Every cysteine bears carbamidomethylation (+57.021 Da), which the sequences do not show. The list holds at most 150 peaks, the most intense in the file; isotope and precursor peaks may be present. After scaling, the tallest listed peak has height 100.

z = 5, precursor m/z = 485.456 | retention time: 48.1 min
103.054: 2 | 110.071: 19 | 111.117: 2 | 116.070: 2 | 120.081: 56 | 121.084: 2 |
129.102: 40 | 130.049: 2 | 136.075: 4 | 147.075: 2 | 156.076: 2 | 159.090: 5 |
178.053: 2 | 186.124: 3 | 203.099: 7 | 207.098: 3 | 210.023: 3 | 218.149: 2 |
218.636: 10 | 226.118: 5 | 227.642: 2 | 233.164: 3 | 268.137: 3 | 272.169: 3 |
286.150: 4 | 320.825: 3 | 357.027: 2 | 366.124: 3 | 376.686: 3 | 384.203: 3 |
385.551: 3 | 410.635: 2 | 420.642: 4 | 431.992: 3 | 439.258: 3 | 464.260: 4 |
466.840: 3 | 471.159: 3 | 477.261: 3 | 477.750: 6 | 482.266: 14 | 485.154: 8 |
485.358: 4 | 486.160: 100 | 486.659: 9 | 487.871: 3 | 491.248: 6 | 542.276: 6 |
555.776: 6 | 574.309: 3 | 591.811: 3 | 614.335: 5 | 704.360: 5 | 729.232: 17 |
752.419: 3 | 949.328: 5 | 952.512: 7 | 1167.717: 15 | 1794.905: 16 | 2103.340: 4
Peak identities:
ion	m/z
y(2) +KA	218.149
y(7)	704.360
y(9)^2 +LH	477.750
y(10)^2 +E	542.276
y(11)^2 +V	591.811
y(16)	1794.905
b(2) +ER	286.150
b(4) +PV	482.266
b(8)^2	491.248
b(2)-H2O	268.137
b(4)-H2O	464.260
b(9)-H2O^2	555.776
KG internal	186.124
Imm-H	110.071
Imm-F	120.081
Imm-F iso1	121.084
Sequence: ERPVFTNHFLVELHKGGEDKA [probable, 90%]
PTMs: none; Calculated mass: 2422.2393 Da; Matched intensity: 32%; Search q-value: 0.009; Source protein: Neuroendocrine convertase 2 (PCSK2, P16519); Order not fixed by the main ion series: E1-R2, P3-V4, T6-H8, F9-L10, L13-H14, K15-D19, K20-A21

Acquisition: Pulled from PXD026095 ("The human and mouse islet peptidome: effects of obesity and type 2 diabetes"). Organisms in this study: Homo sapiens and Mus musculus. Protease treatment was omitted before the peptides were measured. Instrument = Q Exactive.